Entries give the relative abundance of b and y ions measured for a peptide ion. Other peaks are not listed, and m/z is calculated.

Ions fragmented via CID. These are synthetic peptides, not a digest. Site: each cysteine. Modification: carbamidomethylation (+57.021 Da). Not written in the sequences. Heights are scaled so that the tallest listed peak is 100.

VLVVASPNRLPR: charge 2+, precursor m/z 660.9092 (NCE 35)
213.16	66	b2
272.17	36	y2
312.23	94	b3
376.73	19	y6 2+
385.26	34	y3
411.30	32	b4
420.25	26	y7 2+
455.76	17	y8 2+
468.78	13	b9 2+
482.33	17	b5
505.30	32	y9 2+
525.33	8	b10 2+
541.36	13	y4
554.83	100	y10 2+
569.37	4	b6
573.85	9	b11 2+
611.37	36	y11 2+
752.45	38	y6
780.46	13	b8
839.48	40	y7
910.52	49	y8
936.56	51	b9
1009.59	26	y9
1049.65	62	b10
1108.66	19	y10
1146.70	32	b11

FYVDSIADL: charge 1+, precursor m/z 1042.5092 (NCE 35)
311.14	7	b2
410.21	6	b3
431.25	3	y4
518.28	5	y5
525.23	31	b4
612.27	14	b5
633.31	11	y6
725.35	60	b6
732.38	13	y7
796.39	38	b7
911.41	100	b8

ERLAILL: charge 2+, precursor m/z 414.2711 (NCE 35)
132.10	26	y1
245.19	43	y2
286.15	3	b2
348.72	42	b6 2+
358.27	6	y3
399.24	5	b3
470.27	6	b4
542.39	3	y5
583.36	50	b5
696.44	100	b6